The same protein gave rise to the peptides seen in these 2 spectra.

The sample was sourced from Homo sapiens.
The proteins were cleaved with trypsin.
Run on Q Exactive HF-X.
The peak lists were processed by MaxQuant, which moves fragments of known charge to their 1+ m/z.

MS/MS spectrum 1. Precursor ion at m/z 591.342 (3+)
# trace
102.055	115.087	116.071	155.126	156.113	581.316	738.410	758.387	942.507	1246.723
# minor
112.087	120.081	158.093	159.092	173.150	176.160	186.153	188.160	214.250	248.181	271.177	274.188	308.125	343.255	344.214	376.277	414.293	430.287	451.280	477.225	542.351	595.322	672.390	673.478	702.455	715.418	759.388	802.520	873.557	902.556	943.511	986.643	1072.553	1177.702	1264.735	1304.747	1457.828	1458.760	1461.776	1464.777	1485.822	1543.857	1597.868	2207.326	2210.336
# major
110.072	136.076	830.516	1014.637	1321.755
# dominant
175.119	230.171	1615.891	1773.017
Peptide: (+229.16)-NK(+229.16)EAIYSGYIR
Estimated confidence: firm
Also possible: n/a
Fragment ions:
230.171 → tag ion
175.119 → y1
136.076 → imm. Y
1321.755 → b8
1014.637 → b5
830.516 → b3
451.280 → b4^2
1177.702 → b6
986.643 → a5
1264.735 → b7
158.093 → y1-17
802.520 → a3
271.177 → y2-17
595.322 → y5
673.478 → a2
344.214 → b1
112.087 → imm. R-17
308.125 → internal YSG
758.387 → y6
1246.723 → b7-18
942.507 → y8
102.055 → imm. E

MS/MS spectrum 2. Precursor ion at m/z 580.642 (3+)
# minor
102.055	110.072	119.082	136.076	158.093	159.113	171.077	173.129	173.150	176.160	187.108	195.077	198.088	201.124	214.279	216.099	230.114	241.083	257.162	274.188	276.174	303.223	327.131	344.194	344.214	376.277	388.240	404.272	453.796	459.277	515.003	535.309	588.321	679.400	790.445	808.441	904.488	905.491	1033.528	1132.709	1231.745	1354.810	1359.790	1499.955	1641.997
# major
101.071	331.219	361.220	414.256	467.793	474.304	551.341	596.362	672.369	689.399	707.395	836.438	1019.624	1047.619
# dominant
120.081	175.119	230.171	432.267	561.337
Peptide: (+229.16)-TTFQENTQSISVR
Estimated confidence: firm
Also possible: n/a
Fragment ions:
432.267 → b2
230.171 → tag ion
561.337 → y5
120.081 → imm. F
175.119 → y1
707.395 → b4
361.220 → y3
551.341 → a3
101.071 → imm. Q
689.399 → y6
331.219 → b1
474.304 → y4
836.438 → b5
414.256 → b2-18
672.369 → y6-17
102.055 → imm. E
790.445 → y7
344.194 → y3-17
404.272 → a2
187.108 → internal SV
158.093 → y1-17
216.099 → internal NT
198.088 → internal NT-18
808.441 → a5
257.162 → y2-17
159.113 → internal SV-28
1033.528 → y9
679.400 → a4
173.129 → internal SI-28
904.488 → y8
274.188 → y2
230.114 → internal TQ
201.124 → internal SI
303.223 → a1

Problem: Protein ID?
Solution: Structural maintenance of chromosomes flexible hinge domain-containing protein 1 (SMCHD1, A6NHR9).